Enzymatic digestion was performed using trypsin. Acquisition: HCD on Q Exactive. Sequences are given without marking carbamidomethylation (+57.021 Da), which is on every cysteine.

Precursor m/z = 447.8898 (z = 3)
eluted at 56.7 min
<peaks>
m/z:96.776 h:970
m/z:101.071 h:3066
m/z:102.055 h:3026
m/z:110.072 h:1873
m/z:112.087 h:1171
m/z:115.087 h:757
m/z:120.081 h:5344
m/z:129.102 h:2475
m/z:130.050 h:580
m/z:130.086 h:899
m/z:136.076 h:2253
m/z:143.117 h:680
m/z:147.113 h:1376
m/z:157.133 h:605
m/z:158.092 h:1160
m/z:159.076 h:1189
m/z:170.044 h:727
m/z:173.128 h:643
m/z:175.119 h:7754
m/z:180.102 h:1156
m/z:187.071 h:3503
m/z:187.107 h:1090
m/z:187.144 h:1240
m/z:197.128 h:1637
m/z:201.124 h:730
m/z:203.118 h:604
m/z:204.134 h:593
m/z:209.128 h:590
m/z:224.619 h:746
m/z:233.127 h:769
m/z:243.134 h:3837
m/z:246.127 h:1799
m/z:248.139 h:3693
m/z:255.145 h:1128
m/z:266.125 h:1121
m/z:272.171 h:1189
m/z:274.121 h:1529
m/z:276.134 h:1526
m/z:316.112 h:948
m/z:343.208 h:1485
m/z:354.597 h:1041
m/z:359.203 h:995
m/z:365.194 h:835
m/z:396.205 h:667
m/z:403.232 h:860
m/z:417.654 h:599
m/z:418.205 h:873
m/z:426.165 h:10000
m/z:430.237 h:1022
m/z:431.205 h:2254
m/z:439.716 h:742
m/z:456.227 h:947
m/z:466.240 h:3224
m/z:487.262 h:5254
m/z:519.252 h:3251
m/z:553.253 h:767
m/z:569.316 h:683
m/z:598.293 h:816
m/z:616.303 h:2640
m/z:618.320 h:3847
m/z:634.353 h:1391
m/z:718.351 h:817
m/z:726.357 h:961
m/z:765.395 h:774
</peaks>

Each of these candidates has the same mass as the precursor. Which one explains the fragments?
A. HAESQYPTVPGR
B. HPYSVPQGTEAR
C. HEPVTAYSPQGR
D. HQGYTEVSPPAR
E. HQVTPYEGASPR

Option: E; peptide: HQVTPYEGASPR. Matches (b and y ions) = 1 for A, 1 for B, 1 for C, 3 for D and 10 for E.

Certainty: very strong, 99%
Explained peaks: immonium Q = 101.07, immonium E = 102.06, immonium H = 110.07, immonium R-NH3 = 112.09, immonium Y = 136.08, y1-NH3 = 158.09, y1 = 175.12, b4-H2O++ = 224.62, y2-NH3 = 255.15, b2 = 266.13, y2 = 272.17, y3 = 359.20, b3 = 365.19, y4 = 430.24, b4 = 466.24, y5 = 487.26, y6-H2O = 598.29, y6 = 616.30, b6 = 726.36